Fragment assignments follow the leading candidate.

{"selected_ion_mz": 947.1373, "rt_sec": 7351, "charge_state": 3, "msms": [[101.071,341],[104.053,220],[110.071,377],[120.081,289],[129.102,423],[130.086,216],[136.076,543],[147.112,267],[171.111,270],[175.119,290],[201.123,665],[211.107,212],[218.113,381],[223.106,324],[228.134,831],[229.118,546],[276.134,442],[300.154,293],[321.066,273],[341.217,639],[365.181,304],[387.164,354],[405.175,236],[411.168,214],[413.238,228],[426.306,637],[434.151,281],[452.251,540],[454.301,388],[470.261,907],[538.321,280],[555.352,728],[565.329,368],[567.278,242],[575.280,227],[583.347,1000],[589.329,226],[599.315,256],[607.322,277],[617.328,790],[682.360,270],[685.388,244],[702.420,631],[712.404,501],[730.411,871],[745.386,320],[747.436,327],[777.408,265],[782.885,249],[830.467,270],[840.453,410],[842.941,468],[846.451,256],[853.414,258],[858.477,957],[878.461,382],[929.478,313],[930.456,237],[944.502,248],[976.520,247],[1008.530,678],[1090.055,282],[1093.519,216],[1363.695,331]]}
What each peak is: 147.112: y1 | 842.941: y15++ | 878.461: y16++ | 1008.530: y18++ | 1090.055: y19++ | 228.134: b2 | 129.102: y1-H2O | 130.086: y1-NH3 | 276.134: y2-H2O | 944.502: y8-CH4SO | 211.107: b2-NH3 | 101.071: Imm-Q | 104.053: Imm-M | 110.071: Imm-H | 120.081: Imm-F | 136.076: Imm-Y
Call: VQC[Carbamidomethyl]C[Carbamidomethyl]LYFIAPSGHGLKPLDIEFM[Oxidation]K
Reliability: good, 90%
Molecular formula: C129H199N31O35S3
Calculated monoisotopic mass: 2838.3907 Da
Precursor error: -0.2 ppm
Cleavages seen: 6 of 23
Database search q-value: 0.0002
Source protein: Septin-7 (Septin7, O55131)
Location: 157-180
Organism: Mus musculus
Measured neutral mass: 2838.390 Da

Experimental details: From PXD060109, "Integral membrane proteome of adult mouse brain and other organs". The biological material was derived from Mus musculus. Conditions of this sample: genotype: wild type; material: forebrain; extract: integral membrane fraction (carbonate-extracted); time: adult. The proteins were cleaved with trypsin.